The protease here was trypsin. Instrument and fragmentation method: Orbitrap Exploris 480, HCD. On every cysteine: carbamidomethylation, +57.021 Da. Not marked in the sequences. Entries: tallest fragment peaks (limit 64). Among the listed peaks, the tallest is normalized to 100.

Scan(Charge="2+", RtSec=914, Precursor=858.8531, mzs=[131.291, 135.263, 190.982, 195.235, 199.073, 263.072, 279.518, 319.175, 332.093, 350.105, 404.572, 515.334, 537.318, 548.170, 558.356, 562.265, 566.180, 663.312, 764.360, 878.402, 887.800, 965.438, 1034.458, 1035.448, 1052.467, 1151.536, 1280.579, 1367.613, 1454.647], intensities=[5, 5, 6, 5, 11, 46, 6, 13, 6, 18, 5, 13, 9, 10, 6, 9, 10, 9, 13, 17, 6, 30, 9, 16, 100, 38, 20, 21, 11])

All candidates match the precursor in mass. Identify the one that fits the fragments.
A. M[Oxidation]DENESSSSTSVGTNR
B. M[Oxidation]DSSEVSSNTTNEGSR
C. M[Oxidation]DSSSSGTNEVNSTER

B, i.e. M[Oxidation]DSSEVSSNTTNEGSR. How many b and y ions does each candidate match? 3 for A, 14 for B and 5 for C.

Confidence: very strong
Peaks accounted for: 199.073 b2-CH4SO, 263.072 b2, 319.175 y3, 332.093 b3-H2O, 350.105 b3, 548.170 b5-H2O, 562.265 y5, 566.180 b5, 663.312 y6, 764.360 y7, 878.402 y8, 965.438 y9, 1034.458 y10-H2O, 1035.448 y10-NH3, 1052.467 y10, 1151.536 y11, 1280.579 y12, 1367.613 y13, 1454.647 y14